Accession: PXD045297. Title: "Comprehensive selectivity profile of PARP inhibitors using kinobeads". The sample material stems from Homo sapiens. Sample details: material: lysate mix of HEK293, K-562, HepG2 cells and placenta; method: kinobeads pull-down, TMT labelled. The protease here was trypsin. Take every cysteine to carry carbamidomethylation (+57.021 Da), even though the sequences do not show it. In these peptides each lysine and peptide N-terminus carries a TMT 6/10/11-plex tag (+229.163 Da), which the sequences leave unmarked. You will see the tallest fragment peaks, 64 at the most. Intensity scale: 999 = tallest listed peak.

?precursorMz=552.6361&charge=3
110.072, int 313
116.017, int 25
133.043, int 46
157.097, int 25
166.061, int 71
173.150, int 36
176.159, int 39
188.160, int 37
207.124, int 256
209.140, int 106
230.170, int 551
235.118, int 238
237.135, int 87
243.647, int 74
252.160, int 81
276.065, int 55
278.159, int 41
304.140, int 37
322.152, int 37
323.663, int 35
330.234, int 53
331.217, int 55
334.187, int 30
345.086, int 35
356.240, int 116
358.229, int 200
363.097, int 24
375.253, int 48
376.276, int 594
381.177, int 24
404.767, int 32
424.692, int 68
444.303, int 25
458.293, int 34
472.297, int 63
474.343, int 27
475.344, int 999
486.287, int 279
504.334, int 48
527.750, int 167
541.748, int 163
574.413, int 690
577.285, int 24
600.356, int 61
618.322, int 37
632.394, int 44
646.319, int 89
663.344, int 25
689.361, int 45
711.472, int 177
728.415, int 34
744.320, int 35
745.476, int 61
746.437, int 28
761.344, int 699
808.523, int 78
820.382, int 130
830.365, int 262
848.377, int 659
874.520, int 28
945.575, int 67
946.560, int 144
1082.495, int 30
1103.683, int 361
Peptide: QQCDSPHVVK [very strong]
Modified residues: only the fixed ones
Elemental formula: C65[13C]8H120N18[15N]2O21S
Monoisotopic mass: 1654.8867 Da
Precursor error: -0.1 ppm
Share of listed intensity explained: 79%
Cleavages seen: 9 of 9
Source protein: Serine/threonine-protein kinase 4 (STK4, Q13043)
Organism: Homo sapiens
Cleavage: one end was not made by the enzyme
Order taken from the database: none
Fragment matches:
immonium H: 110.072
immonium C(cam): 133.043
internal PH-CO: 207.124
internal HV-CO: 209.140
cleaved tag: 230.170
internal PH: 235.118
internal HV: 237.135
internal CD: 276.065
internal SPH-H2O: 304.140
internal SPH: 322.152
a(1): 330.234
internal PHV: 334.187
internal CDS-H2O: 345.086
y(4)++: 356.240
b(1): 358.229
internal CDS: 363.097
y(1): 376.276
y(5)++: 404.767
a(2): 458.293
y(2): 475.344
b(2): 486.287
b(7)++: 541.748
y(3): 574.413
a(3): 618.322
b(3): 646.319
y(4): 711.472
b(4)-NH3: 744.320
b(4): 761.344
y(5): 808.523
a(5): 820.382
b(5)-H2O: 830.365
b(5): 848.377
b(7): 1082.495